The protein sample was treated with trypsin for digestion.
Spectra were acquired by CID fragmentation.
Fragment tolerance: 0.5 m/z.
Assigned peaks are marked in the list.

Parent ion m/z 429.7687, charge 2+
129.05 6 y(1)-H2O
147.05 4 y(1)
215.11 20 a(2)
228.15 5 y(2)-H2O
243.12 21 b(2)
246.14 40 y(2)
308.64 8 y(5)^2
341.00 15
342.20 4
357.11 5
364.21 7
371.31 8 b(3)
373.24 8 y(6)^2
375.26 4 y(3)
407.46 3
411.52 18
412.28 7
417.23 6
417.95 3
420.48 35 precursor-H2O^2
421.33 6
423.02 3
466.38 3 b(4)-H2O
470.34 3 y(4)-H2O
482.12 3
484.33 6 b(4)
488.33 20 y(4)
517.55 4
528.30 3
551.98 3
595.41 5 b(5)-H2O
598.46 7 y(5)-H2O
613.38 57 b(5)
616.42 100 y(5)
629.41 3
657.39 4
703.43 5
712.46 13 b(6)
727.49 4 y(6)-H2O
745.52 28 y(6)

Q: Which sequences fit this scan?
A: {"IEKIEVK": 0.99}

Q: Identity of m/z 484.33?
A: m/z: 484.33 | Ion: b(4) | Description: the first 4 residues (IEKI), charge 1+